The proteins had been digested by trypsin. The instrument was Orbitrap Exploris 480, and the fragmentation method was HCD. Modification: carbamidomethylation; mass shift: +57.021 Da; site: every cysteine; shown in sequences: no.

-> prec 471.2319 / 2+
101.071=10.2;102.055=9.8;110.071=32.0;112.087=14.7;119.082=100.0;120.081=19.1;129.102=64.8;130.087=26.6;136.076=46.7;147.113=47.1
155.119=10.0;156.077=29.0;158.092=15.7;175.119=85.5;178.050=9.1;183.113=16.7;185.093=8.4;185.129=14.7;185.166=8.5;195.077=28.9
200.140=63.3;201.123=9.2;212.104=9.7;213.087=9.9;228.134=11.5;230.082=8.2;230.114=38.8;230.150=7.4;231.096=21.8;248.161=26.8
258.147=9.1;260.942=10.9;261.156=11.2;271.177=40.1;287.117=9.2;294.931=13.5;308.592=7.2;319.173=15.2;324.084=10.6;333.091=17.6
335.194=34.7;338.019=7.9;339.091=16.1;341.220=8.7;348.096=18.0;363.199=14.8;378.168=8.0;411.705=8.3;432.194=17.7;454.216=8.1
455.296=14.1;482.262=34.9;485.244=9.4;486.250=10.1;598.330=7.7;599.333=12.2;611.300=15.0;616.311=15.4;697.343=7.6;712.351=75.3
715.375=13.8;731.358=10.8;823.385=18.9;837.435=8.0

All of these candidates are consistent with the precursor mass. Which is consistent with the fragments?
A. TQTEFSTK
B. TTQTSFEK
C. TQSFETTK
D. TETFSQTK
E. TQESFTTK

It's A: TQTEFSTK.

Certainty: 99%
Assignments:
- y6+, 712.35
- y1-H2O+, 129.10
- y1+, 147.11
- b2+, 230.11
- y4+, 482.26
- y3+, 335.19
- y2+, 248.16
- y1-NH3+, 130.09
- F immonium, 120.08
- y7-NH3+, 823.39
- y5+, 611.30
- Q immonium, 101.07
- b2-NH3+, 213.09
- E immonium, 102.06
- b2-H2O+, 212.10
- y7-H2O++, 411.71
- internal-TEF, 378.17
- y2-H2O+, 230.15